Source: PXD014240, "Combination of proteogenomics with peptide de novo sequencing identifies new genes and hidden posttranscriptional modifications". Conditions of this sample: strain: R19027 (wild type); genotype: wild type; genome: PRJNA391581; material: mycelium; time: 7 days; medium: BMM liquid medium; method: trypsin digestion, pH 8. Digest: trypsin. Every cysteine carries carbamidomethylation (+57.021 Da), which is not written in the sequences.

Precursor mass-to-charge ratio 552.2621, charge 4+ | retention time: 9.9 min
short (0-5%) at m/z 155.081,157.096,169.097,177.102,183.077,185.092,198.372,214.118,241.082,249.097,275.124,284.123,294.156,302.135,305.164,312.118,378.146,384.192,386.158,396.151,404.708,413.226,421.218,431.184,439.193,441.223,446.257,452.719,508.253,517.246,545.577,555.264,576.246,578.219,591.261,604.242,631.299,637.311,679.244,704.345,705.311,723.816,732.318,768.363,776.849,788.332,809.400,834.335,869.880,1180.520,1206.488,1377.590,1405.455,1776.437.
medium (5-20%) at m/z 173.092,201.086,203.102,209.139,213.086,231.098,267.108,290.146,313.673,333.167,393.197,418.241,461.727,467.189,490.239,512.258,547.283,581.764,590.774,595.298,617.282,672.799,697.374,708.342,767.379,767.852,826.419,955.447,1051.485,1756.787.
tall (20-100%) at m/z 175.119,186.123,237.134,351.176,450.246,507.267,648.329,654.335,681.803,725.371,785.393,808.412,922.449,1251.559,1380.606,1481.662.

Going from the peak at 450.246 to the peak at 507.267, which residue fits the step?
Gap 57.021: glycine (G), residue mass 57.021.

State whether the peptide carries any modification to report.
Negative.

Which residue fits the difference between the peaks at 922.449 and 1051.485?
The match is glutamate (E): gap 129.036, residue mass 129.043.

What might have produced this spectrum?
NVHVGFATEAEEHHTEKDR
How sure: near certain

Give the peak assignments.
155.081,int AT-18
157.096,int VG
173.092,int AT
175.119,y(1)
183.077,int EA-18
186.123,a(2)
201.086,int EA
203.102,int TE-28
209.139,int VH-28
213.086,int TE-18
214.118,b(2)
231.098,int TE
237.134,int VH
249.097,int EH-18
267.108,int EH
275.124,int HH
284.123,int ATE-18
290.146,y(2)
294.156,int HVG
302.135,int ATE
333.167,b(3)-18
351.176,b(3)
384.192,y(6)-18^2+
393.197,y(6)^2+
396.151,int EEH
404.708,b(8)-18^2+
418.241,y(3)
441.223,int HVGF
450.246,b(4)
452.719,y(7)-18^2+
461.727,y(7)^2+
467.189,int AEEH
490.239,b(5)-17
507.267,b(5)
517.246,y(8)-18^2+
547.283,y(4)
581.764,y(9)-18^2+
590.774,y(9)^2+
617.282,y(10)-18^2+
631.299,y(5)-17
637.311,b(6)-17
648.329,y(5)
654.335,b(6)
681.803,y(11)-18^2+
697.374,a(7)
708.342,b(7)-17
725.371,b(7)
732.318,y(12)-18^2+
767.379,y(6)-18
767.852,y(13)-18^2+
768.363,y(6)-17
776.849,y(13)^2+
785.393,y(6)
808.412,b(8)-18
809.400,b(8)-17
826.419,b(8)
869.880,y(15)-18^2+
922.449,y(7)
955.447,b(9)
1051.485,y(8)
1180.520,y(9)
1251.559,y(10)
1380.606,y(11)
1481.662,y(12)
1756.787,y(15)

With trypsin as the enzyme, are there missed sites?
It contains 1, located after K17.

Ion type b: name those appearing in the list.
b2, b3, b4, b5, b6, b7, b8 and b9.

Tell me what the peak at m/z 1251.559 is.
The peak at m/z 1251.559 is assigned to y(10), which represents the last 10 residues (AEEHHTEKDR), charge 1+.

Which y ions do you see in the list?
y1, y2, y3, y4, y5, y6, y7, y8, y9, y10, y11, y12, y13 and y15.